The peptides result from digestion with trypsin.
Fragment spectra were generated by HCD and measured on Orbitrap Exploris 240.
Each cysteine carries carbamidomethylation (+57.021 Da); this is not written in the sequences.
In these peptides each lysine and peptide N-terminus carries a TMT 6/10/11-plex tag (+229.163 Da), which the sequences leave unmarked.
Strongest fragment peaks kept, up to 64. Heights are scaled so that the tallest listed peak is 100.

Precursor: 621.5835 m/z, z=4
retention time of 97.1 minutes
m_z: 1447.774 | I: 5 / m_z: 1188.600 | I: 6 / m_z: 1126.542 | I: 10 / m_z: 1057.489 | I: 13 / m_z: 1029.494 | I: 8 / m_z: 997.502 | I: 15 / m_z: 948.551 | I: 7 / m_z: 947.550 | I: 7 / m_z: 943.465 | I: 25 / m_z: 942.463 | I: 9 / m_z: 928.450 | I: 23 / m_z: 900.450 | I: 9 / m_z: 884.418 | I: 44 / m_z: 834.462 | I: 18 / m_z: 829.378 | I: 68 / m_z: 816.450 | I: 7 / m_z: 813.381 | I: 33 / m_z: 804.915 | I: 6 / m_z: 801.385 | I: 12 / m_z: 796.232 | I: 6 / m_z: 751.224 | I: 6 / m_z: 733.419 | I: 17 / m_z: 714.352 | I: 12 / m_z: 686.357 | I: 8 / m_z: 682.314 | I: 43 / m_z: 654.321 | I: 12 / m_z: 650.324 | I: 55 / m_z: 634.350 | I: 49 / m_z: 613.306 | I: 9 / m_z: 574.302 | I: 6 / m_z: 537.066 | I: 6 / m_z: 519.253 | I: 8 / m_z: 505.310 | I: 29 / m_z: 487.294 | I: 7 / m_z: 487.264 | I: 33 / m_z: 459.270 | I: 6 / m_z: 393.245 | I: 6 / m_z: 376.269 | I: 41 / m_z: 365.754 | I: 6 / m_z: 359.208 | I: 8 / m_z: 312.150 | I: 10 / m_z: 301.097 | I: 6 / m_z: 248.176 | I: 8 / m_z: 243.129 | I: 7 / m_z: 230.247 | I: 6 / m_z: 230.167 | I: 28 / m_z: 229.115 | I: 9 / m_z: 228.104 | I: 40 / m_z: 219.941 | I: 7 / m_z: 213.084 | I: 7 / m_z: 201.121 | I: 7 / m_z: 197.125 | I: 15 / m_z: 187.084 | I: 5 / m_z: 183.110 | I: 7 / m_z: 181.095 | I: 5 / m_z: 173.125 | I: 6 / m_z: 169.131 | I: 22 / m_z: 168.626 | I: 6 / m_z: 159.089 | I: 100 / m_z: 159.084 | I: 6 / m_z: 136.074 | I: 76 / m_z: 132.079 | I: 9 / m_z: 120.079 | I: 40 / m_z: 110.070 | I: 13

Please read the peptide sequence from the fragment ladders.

The neutral mass calculated from the precursor m/z 621.5835 and charge 4+ is 2482.305 Da.

The y ladder begins at 19.018 (water plus a proton) and is read from the C-terminus:
y1 376.269: +357.251 = K(+229.16)
y2 505.310: +129.041 = E
y3 634.350: +129.040 = E
y4 733.419: +99.069 = V
y5 834.462: +101.043 = T
y6 947.550: +113.088 = L/I
MH+ minus the last y ion: 1535.76 = residues left unassigned

Start at 1.007 (a proton) and follow the b series from the N-terminus:
b1 359.208: +358.201 = E with the terminal +229.16
b2 487.264: +128.056 = Q
b3 650.324: +163.060 = Y
b4 813.381: +163.057 = Y
b5 884.418: +71.037 = A
b6 997.502: +113.084 = L/I
b7 1126.542: +129.040 = E

b 1126.542 plus y 947.550 differs from the neutral mass plus two protons by 410.23 = residues left unassigned

Putting the steps together: EQYYALE[410.23 Da]LTVEEK. This is not a full sequence. L = Leu or Ile.

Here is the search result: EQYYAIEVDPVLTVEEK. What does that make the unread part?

The gap of 410.23 is VDPV, calculated 410.217.
The whole peptide comes to 2482.325 Da, against 2482.305 measured.

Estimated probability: 0.90
Peak identities: 136.07 [imm(Y)], 650.32 [b3], 634.35 [y3], 884.42 [b5], 376.27 [y1], 487.26 [b2], 813.38 [b4], 505.31 [y2], 230.17 [cleaved tag], 834.46 [y5], 733.42 [y4], 997.50 [b6], 312.15 [internal VDP], 1126.54 [b7], 359.21 [b1], 948.55 [y6 isotope], 947.55 [y6], 816.45 [y5-H2O], 459.27 [a2]